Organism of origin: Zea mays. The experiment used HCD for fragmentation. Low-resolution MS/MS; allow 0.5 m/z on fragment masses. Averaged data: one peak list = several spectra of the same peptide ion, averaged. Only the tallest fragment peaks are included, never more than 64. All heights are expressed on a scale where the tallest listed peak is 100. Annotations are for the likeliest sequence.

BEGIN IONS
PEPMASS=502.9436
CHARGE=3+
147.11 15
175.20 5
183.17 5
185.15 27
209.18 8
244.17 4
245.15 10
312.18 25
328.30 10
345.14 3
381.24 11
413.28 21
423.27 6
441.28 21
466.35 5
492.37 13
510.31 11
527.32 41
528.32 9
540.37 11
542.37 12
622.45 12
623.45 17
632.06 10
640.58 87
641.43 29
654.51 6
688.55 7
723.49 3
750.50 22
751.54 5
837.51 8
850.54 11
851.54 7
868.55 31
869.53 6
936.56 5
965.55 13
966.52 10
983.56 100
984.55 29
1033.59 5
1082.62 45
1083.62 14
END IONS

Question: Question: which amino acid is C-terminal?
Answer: K = lysine.

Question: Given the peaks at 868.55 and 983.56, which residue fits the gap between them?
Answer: The gap comes to 115.01. The residue that fits is aspartate (D), residue mass 115.03.

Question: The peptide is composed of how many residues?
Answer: The peptide has 13 residues.

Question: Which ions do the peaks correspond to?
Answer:
- y1, 147.11
- y3, 413.28
- y4, 527.32
- y7, 868.55
- y8, 983.56
- y8++, 492.37
- y9, 1082.62
- b3, 328.30
- y4-NH3, 510.31
- y5-H2O, 622.45
- y5-NH3, 623.45
- y7-H2O, 850.54
- y8-H2O, 965.55
- y11-H2O++, 632.06
- y12-H2O++, 688.55
- b2-H2O, 209.18
- b7-H2O, 750.50
- y5 or y11++, 640.58
- y4 13C, 528.32
- b7-H2O 13C, 751.54
- y7 13C, 869.53
- y8-H2O 13C, 966.52
- y8 13C, 984.55
- y9 13C, 1083.62

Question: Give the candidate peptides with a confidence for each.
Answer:
1) LLTPVDEVLNEHK - 0.99

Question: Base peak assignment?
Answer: The peak at m/z 983.56 is y8: the last 8 residues (DEVLNEHK), charge 1+.